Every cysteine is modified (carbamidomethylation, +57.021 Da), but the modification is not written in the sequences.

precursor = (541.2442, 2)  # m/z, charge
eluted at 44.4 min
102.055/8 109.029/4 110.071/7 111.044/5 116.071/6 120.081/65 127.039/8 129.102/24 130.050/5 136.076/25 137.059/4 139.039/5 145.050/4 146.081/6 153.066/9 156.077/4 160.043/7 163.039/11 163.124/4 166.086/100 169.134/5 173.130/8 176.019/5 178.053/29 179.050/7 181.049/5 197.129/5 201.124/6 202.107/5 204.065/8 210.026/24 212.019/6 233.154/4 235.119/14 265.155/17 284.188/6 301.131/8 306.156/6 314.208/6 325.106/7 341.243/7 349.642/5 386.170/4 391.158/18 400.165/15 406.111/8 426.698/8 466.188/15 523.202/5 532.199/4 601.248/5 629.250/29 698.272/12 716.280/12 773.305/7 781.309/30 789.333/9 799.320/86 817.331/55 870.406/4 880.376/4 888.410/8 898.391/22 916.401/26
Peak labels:
166.086,y1
265.155,y2
235.119,b2
306.156,b3
466.188,b4
629.250,b5
716.280,b6
817.331,b7
916.401,b8
698.272,b6-H2O
349.642,b6-H2O^2
799.320,b7-H2O
400.165,b7-H2O^2
898.391,b8-H2O
789.333,a7
888.410,a8
173.130,internal TV-CO
201.124,internal TV
532.199,internal HACY
110.071,imm(H)
120.081,imm(F)
136.076,imm(Y)
Hits:
- PHACYSTVF [near certain]
Calculated mass: 1080.4699 Da | Error: +3.7 ppm | Bonds covered: 7 of 8 | Protein: Albumin (ALB, P02769) | Organism: Bos taurus | Residues the ladder does not order: P1-H2

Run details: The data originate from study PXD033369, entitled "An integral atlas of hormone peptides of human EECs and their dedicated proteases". The sample was taken from Homo sapiens. Recorded for this sample: genotype: CPE knockout. Digestion protocol: none (no protease). MS used: Orbitrap Exploris 480.